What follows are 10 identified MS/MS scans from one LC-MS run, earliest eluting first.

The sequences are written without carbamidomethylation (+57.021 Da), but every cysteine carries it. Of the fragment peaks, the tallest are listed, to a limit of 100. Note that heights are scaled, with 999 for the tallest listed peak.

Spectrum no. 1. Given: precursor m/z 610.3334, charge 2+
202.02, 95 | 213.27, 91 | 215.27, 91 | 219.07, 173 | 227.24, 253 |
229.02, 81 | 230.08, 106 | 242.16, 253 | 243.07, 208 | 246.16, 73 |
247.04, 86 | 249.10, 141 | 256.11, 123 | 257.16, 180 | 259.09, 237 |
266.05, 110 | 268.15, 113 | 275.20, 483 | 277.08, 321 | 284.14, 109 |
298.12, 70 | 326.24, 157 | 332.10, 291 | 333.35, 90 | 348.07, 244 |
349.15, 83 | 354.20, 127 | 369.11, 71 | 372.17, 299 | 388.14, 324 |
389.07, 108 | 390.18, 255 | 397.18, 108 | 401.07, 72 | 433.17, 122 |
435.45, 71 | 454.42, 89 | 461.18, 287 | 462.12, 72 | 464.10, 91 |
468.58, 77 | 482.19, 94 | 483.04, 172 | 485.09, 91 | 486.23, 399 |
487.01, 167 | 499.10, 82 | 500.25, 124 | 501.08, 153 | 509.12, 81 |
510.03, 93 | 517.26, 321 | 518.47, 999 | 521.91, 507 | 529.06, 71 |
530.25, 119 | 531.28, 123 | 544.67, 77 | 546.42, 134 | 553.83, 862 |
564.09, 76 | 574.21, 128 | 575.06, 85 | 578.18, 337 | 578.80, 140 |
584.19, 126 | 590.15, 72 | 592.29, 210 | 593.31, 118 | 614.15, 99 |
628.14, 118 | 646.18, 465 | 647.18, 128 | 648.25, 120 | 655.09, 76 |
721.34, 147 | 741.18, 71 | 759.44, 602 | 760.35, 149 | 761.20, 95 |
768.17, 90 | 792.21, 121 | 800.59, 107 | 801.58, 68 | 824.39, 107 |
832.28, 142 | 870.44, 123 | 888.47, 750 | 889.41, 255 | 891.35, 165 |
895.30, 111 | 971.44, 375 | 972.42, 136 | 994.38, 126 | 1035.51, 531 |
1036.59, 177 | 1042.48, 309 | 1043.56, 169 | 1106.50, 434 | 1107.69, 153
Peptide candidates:
1. IAM(ox)EIEELKK 99%
Explained peaks:
275.20,y2+
388.14,y3+
517.26,y4+
646.18,y5+
759.44,y6+
888.47,y7+
1035.51,y8+
518.47,y8++
1106.50,y9+
553.83,y9++
332.10,b3+
461.18,b4+
574.21,b5+
832.28,b7+
257.16,y2-H2O+
500.25,y4-NH3+
870.44,y7-H2O+
544.67,y9-H2O++
433.17,a4+
389.07,y3+ iso1
462.12,b4+ iso1
647.18,y5+ iso1
760.35,y6+ iso1
889.41,y7+ iso1
1036.59,y8+ iso1
1107.69,y9+ iso1

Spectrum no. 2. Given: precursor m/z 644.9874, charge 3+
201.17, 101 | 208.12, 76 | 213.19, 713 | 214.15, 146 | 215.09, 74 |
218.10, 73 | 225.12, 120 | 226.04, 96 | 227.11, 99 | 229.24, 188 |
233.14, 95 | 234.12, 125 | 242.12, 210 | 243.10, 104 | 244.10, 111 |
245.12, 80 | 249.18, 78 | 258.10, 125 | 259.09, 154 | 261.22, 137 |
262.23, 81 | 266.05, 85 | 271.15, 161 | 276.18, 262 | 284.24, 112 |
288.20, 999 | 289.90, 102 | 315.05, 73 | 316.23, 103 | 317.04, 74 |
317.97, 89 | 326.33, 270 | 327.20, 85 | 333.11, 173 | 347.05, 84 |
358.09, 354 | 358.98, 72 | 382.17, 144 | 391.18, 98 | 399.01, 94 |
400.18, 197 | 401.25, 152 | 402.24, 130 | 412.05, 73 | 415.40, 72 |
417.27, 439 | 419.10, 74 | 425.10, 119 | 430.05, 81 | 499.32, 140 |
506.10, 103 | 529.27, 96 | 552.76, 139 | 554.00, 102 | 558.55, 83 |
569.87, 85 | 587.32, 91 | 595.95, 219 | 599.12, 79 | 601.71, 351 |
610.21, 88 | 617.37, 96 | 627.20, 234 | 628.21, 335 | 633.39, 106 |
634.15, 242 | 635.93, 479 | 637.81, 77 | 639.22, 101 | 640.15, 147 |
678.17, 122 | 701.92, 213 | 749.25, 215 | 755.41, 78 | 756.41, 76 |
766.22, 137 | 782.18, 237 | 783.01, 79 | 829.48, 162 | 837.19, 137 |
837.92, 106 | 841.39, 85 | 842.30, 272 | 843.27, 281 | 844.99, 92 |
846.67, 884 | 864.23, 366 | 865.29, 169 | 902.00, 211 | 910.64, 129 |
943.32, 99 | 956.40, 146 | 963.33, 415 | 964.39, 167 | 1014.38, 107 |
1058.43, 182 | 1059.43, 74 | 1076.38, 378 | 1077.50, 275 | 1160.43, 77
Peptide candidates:
1. LQCEGLRVEVDSRDEK 99%
Explained peaks:
276.18,y2+
391.18,y3+
634.15,y5+
749.25,y6+
1076.38,y9+
701.92,y12++
766.22,y13++
846.67,y14++
910.64,y15++
242.12,b2+
956.40,b8+
829.48,b14++
258.10,y2-H2O+
259.09,y2-NH3+
639.22,p-H2O+++
1077.50,y9+ iso1

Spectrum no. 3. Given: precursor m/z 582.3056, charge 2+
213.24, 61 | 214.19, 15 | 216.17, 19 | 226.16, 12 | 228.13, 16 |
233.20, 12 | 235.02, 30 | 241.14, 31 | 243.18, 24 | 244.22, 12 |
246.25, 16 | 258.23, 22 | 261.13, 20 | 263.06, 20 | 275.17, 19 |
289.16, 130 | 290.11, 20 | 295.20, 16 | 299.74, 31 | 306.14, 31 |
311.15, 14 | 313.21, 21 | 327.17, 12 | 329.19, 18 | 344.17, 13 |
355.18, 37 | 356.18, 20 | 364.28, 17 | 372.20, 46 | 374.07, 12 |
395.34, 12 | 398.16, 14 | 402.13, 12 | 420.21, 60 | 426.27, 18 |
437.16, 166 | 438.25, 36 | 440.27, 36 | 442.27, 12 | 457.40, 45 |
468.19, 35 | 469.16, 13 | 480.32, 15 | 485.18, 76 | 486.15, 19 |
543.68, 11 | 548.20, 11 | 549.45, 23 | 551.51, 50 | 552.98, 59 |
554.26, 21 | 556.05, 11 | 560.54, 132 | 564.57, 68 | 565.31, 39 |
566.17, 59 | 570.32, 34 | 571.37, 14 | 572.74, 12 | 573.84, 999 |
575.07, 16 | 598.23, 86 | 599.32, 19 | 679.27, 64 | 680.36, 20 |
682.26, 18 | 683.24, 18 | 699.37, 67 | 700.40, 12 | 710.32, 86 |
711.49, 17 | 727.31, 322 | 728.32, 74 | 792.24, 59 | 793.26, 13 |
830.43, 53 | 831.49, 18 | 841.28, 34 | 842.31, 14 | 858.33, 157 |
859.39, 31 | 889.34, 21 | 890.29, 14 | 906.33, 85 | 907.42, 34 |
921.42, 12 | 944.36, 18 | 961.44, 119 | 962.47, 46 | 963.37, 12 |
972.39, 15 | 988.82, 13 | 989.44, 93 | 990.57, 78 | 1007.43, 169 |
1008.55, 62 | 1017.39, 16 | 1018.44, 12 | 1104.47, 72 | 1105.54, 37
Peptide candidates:
1. RTNLLEMMR 99%
Explained peaks:
306.14,y2+
437.16,y3+
566.17,y4+
679.27,y5+
792.24,y6+
906.33,y7+
1007.43,y8+
372.20,b3+
485.18,b4+
598.23,b5+
727.31,b6+
858.33,b7+
989.44,b8+
289.16,y2-NH3+
889.34,y7-NH3+
241.14,b2-NH3+
468.19,b4-NH3+
710.32,b6-NH3+
841.28,b7-NH3+
570.32,a5+
699.37,a6+
961.44,a8+
438.25,y3+ iso1
469.16,b4-NH3+ iso1
486.15,b4+ iso1
599.32,b5+ iso1
680.36,y5+ iso1
711.49,b6-NH3+ iso1
728.32,b6+ iso1
793.26,y6+ iso1
842.31,b7-NH3+ iso1
859.39,b7+ iso1
890.29,y7-NH3+ iso1
907.42,y7+ iso1
1008.55,y8+ iso1

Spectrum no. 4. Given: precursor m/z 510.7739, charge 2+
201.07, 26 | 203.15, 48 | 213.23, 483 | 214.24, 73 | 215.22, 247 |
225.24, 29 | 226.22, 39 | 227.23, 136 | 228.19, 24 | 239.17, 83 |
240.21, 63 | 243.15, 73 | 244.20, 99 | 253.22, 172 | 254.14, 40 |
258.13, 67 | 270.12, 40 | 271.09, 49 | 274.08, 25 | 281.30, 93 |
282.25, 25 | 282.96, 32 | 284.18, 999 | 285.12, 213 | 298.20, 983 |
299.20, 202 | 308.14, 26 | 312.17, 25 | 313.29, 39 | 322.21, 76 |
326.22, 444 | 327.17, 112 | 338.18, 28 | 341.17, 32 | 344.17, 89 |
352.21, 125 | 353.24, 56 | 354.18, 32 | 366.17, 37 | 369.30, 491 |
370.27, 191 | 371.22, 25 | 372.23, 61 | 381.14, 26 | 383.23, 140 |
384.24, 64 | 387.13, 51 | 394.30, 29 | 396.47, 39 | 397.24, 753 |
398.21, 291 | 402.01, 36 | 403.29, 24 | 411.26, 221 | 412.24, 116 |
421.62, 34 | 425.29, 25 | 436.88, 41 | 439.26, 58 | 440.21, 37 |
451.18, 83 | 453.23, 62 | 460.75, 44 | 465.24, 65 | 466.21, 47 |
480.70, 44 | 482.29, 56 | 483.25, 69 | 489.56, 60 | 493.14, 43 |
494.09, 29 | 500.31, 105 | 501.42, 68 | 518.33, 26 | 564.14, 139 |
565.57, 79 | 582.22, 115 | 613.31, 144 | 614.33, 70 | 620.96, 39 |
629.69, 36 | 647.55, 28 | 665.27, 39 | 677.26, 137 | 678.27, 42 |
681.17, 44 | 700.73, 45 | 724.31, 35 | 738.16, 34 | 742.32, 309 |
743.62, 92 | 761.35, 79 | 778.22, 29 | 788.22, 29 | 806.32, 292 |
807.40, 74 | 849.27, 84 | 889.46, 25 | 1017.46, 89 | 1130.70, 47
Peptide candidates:
1. TLELLEM(ox)R 90%
Explained peaks:
322.21,y2+
451.18,y3+
564.14,y4+
677.26,y5+
806.32,y6+
215.22,b2+
344.17,b3+
788.22,y6-H2O+
326.22,b3-H2O+
439.26,b4-H2O+
678.27,y5+ iso1
807.40,y6+ iso1

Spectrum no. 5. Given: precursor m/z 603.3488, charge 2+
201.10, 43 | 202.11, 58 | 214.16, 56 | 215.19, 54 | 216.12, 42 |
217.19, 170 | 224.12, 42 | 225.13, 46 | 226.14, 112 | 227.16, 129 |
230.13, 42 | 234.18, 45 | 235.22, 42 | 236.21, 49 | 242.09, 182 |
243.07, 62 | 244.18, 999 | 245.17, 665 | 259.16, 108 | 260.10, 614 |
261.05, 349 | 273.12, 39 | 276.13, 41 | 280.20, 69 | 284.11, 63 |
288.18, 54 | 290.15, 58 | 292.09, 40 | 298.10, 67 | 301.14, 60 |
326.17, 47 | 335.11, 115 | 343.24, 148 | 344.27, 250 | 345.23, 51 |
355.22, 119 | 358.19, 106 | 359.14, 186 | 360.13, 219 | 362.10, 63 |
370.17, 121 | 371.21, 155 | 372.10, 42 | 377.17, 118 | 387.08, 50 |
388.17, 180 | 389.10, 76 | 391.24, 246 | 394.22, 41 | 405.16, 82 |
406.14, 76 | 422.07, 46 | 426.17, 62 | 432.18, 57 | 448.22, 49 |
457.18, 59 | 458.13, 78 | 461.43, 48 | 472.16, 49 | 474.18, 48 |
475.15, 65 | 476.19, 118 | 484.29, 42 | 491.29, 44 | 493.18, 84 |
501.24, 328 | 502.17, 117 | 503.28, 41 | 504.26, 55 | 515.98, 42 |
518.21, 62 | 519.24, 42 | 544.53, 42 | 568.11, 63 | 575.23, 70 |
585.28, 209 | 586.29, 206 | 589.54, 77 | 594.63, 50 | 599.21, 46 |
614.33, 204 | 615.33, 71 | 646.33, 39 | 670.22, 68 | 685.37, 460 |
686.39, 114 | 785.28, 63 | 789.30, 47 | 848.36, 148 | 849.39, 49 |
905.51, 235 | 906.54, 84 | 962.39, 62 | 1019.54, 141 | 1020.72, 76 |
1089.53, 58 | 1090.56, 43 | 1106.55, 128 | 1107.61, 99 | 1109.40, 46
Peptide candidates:
1. VSNGYAIIQLK 99%
Explained peaks:
260.10,y2+
388.17,y3+
501.24,y4+
614.33,y5+
685.37,y6+
343.24,y6++
848.36,y7+
905.51,y8+
1019.54,y9+
1106.55,y10+
301.14,b3+
358.19,b4+
242.09,y2-H2O+
370.17,y3-H2O+
371.21,y3-NH3+
484.29,y4-NH3+
1089.53,y10-NH3+
284.11,b3-NH3+
575.23,b6-NH3+
273.12,a3+
493.18,a5+
372.10,y3-NH3+ iso1
502.17,y4+ iso1
615.33,y5+ iso1
686.39,y6+ iso1
849.39,y7+ iso1
906.54,y8+ iso1
1020.72,y9+ iso1
1090.56,y10-NH3+ iso1
1107.61,y10+ iso1

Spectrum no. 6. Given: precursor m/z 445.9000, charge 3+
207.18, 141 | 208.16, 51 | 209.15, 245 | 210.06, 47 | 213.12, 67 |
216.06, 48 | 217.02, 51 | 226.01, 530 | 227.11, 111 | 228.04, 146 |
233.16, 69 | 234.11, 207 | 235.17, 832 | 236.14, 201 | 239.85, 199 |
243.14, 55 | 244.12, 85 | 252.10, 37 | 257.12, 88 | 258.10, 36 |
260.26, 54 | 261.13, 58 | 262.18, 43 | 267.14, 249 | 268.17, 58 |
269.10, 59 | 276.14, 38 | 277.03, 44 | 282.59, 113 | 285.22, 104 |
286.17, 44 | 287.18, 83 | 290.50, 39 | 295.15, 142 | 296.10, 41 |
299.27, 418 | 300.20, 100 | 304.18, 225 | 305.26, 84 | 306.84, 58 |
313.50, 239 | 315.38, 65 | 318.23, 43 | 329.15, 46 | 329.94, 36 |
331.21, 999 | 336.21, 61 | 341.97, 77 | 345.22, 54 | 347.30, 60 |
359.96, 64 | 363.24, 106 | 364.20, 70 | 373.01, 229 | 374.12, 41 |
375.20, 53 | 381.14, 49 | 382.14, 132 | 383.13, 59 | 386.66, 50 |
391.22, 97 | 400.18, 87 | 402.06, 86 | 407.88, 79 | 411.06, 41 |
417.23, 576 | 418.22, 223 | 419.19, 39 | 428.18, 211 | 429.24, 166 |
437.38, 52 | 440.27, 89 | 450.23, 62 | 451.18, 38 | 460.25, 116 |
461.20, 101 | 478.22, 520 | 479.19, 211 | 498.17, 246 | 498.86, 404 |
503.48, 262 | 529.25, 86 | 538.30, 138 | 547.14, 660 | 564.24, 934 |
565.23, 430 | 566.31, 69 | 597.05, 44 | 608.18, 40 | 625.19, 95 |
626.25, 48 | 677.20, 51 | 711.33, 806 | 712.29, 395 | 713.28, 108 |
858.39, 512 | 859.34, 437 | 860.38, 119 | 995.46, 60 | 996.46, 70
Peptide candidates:
1. DKPHFFFLER 99%
Explained peaks:
304.18,y2+
417.23,y3+
564.24,y4+
282.59,y4++
711.33,y5+
858.39,y6+
995.46,y7+
498.17,y7++
547.14,y8++
244.12,b2+
478.22,b4+
239.85,b4++
625.19,b5+
386.66,b6++
400.18,y3-NH3+
216.06,a2+
209.15,y3++ or b5+++
460.25,b4-H2O+ or b7++
418.22,y3+ iso1
479.19,b4+ iso1
565.23,y4+ iso1
626.25,b5+ iso1
712.29,y5+ iso1

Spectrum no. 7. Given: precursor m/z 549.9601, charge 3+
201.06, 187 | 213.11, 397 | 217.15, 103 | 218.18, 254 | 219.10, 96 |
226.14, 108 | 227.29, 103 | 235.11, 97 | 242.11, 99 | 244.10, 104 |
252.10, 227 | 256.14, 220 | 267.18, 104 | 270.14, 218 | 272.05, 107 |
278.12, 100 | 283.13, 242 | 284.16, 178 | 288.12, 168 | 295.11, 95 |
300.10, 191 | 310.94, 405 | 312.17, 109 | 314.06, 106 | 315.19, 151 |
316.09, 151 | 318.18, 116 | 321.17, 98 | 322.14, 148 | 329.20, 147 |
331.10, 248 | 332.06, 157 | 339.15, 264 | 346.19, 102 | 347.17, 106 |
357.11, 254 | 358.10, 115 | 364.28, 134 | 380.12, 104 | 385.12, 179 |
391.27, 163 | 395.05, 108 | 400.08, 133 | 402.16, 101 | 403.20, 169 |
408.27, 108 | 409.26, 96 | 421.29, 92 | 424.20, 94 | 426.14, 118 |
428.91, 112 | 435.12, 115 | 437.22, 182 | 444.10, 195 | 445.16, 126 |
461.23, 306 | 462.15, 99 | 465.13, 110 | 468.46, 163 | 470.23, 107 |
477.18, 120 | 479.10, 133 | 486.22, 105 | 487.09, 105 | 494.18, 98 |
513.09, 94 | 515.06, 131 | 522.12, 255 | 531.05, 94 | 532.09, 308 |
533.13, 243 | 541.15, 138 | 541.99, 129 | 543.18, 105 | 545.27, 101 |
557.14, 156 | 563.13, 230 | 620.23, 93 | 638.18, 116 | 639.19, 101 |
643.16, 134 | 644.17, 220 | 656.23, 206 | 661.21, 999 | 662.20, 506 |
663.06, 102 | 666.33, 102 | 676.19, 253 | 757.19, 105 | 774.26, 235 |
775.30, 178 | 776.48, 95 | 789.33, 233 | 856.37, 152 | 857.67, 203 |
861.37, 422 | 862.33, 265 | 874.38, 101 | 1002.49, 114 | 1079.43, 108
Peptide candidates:
1. IVSPATSMSILSNEAK 99%
Explained peaks:
218.18,y2+
347.17,y3+
461.23,y4+
661.21,y6+
774.26,y7+
861.37,y8+
1079.43,y10+
213.11,b2+
300.10,b3+
656.23,b7+
874.38,b9+
494.18,b10++
462.15,y4+ iso1
662.20,y6+ iso1
862.33,y8+ iso1

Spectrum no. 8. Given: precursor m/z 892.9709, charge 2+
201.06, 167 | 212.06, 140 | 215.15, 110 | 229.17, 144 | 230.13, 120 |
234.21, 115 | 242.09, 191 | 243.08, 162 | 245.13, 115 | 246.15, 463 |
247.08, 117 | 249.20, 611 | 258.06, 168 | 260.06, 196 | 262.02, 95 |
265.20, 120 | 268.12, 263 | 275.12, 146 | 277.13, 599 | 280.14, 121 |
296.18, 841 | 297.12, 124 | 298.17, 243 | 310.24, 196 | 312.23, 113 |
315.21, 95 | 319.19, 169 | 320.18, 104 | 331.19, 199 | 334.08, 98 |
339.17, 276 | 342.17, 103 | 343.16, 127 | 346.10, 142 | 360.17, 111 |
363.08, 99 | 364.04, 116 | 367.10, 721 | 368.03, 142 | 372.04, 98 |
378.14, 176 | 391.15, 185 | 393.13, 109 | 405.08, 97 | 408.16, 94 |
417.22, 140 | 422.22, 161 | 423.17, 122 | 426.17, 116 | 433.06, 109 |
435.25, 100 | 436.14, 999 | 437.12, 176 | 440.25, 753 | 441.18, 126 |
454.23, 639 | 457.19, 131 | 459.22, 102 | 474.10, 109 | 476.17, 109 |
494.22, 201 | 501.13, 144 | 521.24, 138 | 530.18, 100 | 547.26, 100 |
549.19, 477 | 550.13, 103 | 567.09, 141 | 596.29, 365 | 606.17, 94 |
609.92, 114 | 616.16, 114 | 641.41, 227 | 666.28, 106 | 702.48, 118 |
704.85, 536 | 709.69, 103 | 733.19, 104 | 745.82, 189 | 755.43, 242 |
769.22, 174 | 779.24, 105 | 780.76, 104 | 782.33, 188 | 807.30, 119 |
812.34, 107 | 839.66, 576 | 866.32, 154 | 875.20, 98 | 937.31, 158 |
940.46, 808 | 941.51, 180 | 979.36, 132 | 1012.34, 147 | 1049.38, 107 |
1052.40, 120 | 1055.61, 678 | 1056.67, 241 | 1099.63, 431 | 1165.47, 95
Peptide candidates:
1. (pyro)-QLAASLYDTGWRPPVK 99%
Explained peaks:
246.15,y2+
343.16,y3+
440.25,y4+
596.29,y5+
782.33,y6+
839.66,y7+
940.46,y8+
1055.61,y9+
296.18,b3+
367.10,b4+
454.23,b5+
567.09,b6+
422.22,y4-H2O+
436.14,b5-H2O+
549.19,b6-H2O+
268.12,a3+
339.17,a4+
426.17,a5+
368.03,b4+ iso1
441.18,y4+ iso1
550.13,b6-H2O+ iso1
941.51,y8+ iso1
1056.67,y9+ iso1

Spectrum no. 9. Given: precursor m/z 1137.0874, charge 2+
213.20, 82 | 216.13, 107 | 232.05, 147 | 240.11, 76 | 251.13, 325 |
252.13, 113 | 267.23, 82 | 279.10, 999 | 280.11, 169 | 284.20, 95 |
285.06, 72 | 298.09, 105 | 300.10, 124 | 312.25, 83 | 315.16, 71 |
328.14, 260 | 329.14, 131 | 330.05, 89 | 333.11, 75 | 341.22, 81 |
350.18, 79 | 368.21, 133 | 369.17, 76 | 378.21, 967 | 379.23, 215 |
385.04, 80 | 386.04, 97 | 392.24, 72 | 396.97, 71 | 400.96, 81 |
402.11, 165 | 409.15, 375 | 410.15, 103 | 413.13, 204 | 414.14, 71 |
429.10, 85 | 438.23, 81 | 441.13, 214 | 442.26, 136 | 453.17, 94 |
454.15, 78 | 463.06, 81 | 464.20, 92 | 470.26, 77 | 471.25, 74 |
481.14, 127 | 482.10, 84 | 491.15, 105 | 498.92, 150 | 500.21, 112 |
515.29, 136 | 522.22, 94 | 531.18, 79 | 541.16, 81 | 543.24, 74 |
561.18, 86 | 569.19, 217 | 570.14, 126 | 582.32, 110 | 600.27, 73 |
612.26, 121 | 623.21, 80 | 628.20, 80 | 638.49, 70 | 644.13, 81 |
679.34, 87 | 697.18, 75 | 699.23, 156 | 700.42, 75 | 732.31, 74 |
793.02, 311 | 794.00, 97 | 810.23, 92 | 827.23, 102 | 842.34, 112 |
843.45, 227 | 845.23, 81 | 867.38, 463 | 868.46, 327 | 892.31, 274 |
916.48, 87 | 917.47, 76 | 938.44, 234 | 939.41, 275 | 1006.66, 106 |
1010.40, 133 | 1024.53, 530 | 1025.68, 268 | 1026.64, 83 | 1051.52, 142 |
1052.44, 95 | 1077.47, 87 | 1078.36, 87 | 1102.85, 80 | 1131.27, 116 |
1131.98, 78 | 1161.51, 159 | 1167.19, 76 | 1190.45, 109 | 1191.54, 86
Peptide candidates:
1. DYVIPDDIQYLAPFTLPHR 99%
Explained peaks:
312.25,y2+
409.15,y3+
522.22,y4+
623.21,y5+
867.38,y7+
938.44,y8+
1051.52,y9+
843.45,y14++
279.10,b2+
378.21,b3+
491.15,b4+
392.24,y3-NH3+
251.13,a2+
350.18,a3+
379.23,b3+ iso1
410.15,y3+ iso1
868.46,y7+ iso1
1052.44,y9+ iso1

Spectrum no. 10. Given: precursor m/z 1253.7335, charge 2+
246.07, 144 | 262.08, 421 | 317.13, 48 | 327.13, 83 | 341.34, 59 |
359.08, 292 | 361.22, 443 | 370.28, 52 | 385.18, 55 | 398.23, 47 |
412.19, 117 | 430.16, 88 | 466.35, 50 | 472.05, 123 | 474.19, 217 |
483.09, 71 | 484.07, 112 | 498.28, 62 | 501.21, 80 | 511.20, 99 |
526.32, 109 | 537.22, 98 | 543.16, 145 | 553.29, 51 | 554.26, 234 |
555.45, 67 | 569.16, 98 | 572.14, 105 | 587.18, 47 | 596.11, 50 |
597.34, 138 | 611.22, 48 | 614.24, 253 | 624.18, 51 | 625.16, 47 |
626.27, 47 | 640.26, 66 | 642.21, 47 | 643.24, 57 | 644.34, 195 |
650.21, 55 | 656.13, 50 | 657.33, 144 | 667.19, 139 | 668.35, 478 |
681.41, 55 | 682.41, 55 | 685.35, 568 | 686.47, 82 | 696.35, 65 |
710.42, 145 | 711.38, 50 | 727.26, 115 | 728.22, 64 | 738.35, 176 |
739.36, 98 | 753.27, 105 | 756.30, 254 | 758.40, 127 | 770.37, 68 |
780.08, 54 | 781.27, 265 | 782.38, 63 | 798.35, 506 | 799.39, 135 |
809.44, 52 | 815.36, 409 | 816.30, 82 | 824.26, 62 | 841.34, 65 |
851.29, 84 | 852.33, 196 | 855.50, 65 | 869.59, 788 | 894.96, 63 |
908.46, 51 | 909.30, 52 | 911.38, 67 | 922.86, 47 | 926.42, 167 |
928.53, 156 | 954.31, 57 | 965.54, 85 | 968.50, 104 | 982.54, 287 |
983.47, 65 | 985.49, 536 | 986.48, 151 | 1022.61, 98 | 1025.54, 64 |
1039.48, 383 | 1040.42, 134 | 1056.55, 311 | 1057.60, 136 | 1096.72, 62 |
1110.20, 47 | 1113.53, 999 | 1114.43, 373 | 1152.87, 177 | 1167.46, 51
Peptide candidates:
1. MNLIAAAIAIGLGALGAGIGNGLIVSR 99%
Explained peaks:
262.08,y2+
361.22,y3+
474.19,y4+
587.18,y5+
644.34,y6+
758.40,y7+
815.36,y8+
928.53,y9+
985.49,y10+
1056.55,y11+
1113.53,y12+
246.07,b2+
359.08,b3+
472.05,b4+
543.16,b5+
614.24,b6+
685.35,b7+
798.35,b8+
869.59,b9+
982.54,b10+
1039.48,b11+
968.50,y10-NH3+
597.34,b6-NH3+
668.35,b7-NH3+
781.27,b8-NH3+
852.33,b9-NH3+
965.54,b10-NH3+
657.33,a7+
770.37,a8+
841.34,a9+
686.47,b7+ iso1
782.38,b8-NH3+ iso1
799.39,b8+ iso1
816.30,y8+ iso1
983.47,b10+ iso1
986.48,y10+ iso1
1040.42,b11+ iso1
1057.60,y11+ iso1
1114.43,y12+ iso1

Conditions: Sample organism: Bacillus subtilis subsp. subtilis NCIB 3610 = ATCC 6051 = DSM 10. The sample: strain: NCIB 3610; material: pellicle biofilm cells; time: 28 h. The proteins were cleaved with trypsin. Ions fragmented via HCD. The fragment scans are low resolution (about ±0.5 m/z).